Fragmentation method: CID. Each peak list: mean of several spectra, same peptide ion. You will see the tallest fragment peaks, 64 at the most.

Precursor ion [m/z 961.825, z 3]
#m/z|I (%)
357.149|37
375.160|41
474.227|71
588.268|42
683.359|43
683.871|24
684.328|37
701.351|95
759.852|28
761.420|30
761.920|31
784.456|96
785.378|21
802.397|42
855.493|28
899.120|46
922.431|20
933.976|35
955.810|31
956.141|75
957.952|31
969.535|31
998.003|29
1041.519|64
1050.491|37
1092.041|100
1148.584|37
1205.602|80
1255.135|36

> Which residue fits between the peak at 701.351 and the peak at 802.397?
Delta = 101.046; match: threonine (T) (residue mass 101.048).

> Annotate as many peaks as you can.
784.456 (y8), 855.493 (y9), 969.535 (y10), 761.420 (y15(2+)), 933.976 (y18(2+)), 998.003 (y19(2+)), 1041.519 (y20(2+)), 1092.041 (y21(2+)), 1205.602 (y23(2+)), 1255.135 (y24(2+)), 899.120 (y25(3+)), 375.160 (b3), 474.227 (b4), 588.268 (b5), 701.351 (b6), 802.397 (b7), 759.852 (b13(2+)), 922.431 (b16(2+)), 957.952 (b17(2+)), 1050.491 (b19(2+)), 357.149 (b3-18), 684.328 (b6-17), 785.378 (b7-17), 955.810 (precursor-18(3+)), 956.141 (precursor-17(3+)), 761.920 (y15(2+) iso1)

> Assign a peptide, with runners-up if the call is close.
{"STWVNLTSQDTERPDLANAPVVVTGGR": "very high, 99%"}